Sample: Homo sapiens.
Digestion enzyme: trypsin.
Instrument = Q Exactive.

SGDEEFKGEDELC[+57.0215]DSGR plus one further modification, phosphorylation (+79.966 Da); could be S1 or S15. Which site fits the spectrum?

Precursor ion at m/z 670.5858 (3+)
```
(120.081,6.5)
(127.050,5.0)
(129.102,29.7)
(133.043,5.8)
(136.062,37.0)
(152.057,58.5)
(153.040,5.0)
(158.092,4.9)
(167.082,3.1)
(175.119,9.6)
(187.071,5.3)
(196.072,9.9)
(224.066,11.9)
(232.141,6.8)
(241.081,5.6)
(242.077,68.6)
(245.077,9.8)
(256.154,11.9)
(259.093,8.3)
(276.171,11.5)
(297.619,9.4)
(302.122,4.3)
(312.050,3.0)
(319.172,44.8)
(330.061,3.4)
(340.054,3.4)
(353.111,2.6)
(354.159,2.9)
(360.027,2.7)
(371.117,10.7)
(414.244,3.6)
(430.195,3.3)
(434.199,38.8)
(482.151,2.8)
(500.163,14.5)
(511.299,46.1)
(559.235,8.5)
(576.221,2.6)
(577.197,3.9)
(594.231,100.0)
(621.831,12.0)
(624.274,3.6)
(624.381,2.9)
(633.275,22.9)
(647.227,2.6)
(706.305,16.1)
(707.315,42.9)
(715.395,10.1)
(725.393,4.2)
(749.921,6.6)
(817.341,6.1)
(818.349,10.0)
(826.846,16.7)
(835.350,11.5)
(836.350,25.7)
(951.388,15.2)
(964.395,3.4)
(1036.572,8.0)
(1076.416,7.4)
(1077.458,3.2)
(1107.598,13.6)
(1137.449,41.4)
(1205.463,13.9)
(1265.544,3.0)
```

The fragment evidence, y3 at 319.172, y5 at 594.231 and y6 at 707.315, agrees with S1 but not with S15. The residue carrying it is S1: S[+79.9663]GDEEFKGEDELC[+57.0215]DSGR.

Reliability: 99%
Interpreted peaks: 120.081 -> imm F | 127.050 -> b2-H3PO4 | 133.043 -> imm C(cam) | 158.092 -> y1-NH3 | 175.119 -> y1 | 187.071 -> int(GE) | 232.141 -> y2 | 241.081 -> int(EE-H2O) | 242.077 -> b3-H3PO4 | 245.077 -> int(DE) | 259.093 -> int(EE) | 276.171 -> int(FK) | 297.619 -> y5++ | 319.172 -> y3 | 340.054 -> b3 | 354.159 -> y6++ | 371.117 -> b4-H3PO4 | 430.195 -> int(KGED) | 434.199 -> y4 | 500.163 -> b5-H3PO4 | 576.221 -> y5-H2O | 594.231 -> y5 | 624.274 -> y11-H2O++ | 633.275 -> y11++ | 647.227 -> b6-H3PO4 | 707.315 -> y6 | 818.349 -> y7-H2O | 826.846 -> y14-H2O++ | 836.350 -> y7 | 951.388 -> y8 | 1076.416 -> b10-H3PO4 | 1137.449 -> y10 | 1205.463 -> b11-H3PO4 | 1265.544 -> y11